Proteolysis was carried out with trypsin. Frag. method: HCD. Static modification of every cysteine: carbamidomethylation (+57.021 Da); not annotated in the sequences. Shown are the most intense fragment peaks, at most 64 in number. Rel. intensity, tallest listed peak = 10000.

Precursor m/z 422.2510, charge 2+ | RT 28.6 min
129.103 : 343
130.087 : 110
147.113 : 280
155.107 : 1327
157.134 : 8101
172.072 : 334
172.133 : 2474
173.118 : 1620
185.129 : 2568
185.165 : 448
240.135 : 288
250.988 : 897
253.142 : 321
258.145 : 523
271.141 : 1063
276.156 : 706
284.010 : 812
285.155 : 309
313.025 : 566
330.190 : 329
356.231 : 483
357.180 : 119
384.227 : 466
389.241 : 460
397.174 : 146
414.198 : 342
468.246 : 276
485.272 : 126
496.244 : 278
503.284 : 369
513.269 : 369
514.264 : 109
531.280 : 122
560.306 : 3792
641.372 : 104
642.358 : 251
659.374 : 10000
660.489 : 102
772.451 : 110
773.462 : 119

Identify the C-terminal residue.
It is lysine (K).

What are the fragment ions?
129.103 -> y1-H2O; 130.087 -> y1-NH3; 147.113 -> y1; 157.134 -> a2; 172.072 -> internal GN; 185.129 -> b2; 258.145 -> y2-H2O; 271.141 -> internal VGN; 276.156 -> y2; 285.155 -> internal GNL; 330.190 -> y6²⁺; 357.180 -> internal NLE; 384.227 -> internal IVGN; 389.241 -> y3; 414.198 -> internal GNLE; 485.272 -> y4-H2O; 503.284 -> y4; 560.306 -> y5; 659.374 -> y6; 772.451 -> y7

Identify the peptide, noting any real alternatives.
AIVGNLEK [0.99]

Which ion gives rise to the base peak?
The peak at m/z 659.374 is assigned to y6, which represents the last 6 residues (VGNLEK), charge 1+.

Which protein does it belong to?
Flagellum-associated coiled-coil domain-containing protein 1 (FLACC1, Q96Q35), residues 369 to 376.

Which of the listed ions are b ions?
b2.

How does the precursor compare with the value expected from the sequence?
+1.5 ppm, based on a calculated m/z of 422.2504.